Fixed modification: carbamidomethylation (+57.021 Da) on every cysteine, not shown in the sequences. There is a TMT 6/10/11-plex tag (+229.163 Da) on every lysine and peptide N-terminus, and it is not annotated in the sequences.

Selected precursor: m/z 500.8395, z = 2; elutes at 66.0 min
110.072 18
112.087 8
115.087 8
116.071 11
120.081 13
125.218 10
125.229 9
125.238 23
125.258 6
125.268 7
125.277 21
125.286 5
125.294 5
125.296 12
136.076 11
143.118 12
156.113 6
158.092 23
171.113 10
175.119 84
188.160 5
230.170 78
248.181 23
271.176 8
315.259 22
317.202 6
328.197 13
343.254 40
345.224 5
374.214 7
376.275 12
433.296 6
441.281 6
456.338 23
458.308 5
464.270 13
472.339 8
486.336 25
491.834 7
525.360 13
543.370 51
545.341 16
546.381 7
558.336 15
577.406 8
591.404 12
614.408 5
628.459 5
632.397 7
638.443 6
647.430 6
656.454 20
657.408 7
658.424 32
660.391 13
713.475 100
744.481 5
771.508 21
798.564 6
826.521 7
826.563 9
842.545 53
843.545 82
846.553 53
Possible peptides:
- LLSLGLR (toss-up, 50%)
- LLSLGIR (toss-up, 50%)
Leucine and isoleucine cannot be told apart here.
Measured neutral mass: 999.664 Da
Identified fragments (first sequence):
- 175.12: y1
- 345.22: y3
- 458.31: y4
- 545.34: y5
- 658.42: y6
- 343.25: b1
- 456.34: b2
- 543.37: b3
- 656.45: b4
- 713.48: b5
- 826.56: b6
- 158.09: y1-NH3
- 271.18: y2-NH3
- 328.20: y3-NH3
- 441.28: y4-NH3
- 525.36: b3-H2O
- 638.44: b4-H2O
- 315.26: a1
- 628.46: a4
- 798.56: a6
- 491.83: p-H2O^2+
- 143.12: internal LG-CO
- 171.11: internal LG
- 112.09: Imm-R-NH3
- 230.17: whole tag

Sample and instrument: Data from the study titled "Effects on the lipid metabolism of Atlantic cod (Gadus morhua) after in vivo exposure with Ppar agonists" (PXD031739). Sample organism: Gadus morhua. Juvenile male Atlantic cod were injected with the Ppar agonists WY-14,643 or GW501516 at low and high dose, or with solvent control. Liver proteomics with TMT 10-plex labelling was used to study effects on lipid metabolism. Experimental condition: material: liver. Proteolysis: trypsin. Setup: Q Exactive, HCD.